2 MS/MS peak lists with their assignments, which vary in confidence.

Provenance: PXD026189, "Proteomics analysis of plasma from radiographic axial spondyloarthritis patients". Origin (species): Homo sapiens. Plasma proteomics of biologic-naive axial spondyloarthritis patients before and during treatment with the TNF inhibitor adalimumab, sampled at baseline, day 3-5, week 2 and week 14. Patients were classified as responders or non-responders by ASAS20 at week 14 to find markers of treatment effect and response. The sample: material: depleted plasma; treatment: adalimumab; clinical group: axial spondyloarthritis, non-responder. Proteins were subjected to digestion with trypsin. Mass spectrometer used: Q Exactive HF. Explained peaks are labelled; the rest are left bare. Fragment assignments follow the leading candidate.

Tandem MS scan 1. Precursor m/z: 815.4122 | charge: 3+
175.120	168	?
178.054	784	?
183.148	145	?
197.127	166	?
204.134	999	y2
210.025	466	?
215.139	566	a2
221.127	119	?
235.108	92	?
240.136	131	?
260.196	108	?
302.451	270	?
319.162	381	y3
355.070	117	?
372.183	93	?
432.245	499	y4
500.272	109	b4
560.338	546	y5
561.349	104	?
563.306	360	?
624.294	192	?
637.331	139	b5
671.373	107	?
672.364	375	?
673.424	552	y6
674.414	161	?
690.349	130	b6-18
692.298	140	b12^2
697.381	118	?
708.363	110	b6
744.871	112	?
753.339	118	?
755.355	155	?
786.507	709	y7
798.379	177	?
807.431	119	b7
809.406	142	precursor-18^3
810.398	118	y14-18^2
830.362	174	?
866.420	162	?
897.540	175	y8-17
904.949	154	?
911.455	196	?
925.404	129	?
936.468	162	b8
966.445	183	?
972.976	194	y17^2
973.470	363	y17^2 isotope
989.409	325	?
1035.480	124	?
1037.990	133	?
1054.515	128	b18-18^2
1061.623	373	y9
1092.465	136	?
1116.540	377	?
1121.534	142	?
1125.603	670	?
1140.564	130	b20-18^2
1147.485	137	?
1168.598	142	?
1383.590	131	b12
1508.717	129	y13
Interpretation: Q(deam)LKEHAVEGDC(cam)DFQLLKLDGK
Est. probability: 80%
Competing matches: something unlisted (20%)
Observed mass: 2443.215 Da

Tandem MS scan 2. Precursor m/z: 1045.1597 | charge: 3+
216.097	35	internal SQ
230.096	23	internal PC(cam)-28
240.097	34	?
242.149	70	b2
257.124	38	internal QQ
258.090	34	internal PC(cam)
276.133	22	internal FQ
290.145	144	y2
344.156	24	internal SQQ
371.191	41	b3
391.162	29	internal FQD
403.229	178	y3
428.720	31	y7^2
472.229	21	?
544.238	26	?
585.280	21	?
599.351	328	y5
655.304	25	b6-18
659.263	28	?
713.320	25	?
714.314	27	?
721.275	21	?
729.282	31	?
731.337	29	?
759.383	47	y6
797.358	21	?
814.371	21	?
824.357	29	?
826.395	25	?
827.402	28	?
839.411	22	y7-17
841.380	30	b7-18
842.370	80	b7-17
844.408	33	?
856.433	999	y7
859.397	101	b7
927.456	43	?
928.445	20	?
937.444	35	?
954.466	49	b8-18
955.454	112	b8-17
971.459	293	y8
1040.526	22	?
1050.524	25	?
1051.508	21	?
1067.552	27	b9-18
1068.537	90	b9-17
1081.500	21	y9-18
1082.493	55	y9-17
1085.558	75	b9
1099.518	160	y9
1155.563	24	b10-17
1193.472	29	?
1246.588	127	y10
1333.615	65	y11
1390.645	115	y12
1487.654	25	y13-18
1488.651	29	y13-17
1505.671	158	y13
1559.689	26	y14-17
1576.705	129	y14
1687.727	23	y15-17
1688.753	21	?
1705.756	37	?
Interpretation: LQETSNWLLSQQQADGSFQDPC(cam)PVLDR via the M+1 peak
Est. probability: 60%
Competing matches: LQETSNWLLSQQQ(deam)ADGSFQDPC(cam)PVLDR (15%); LQETSNWLLSQ(deam)QQADGSFQDPC(cam)PVLDR (5%); LQETSNWLLSQQ(deam)QADGSFQDPC(cam)PVLDR (5%)
Observed mass: 3132.457 Da (M+1 peak)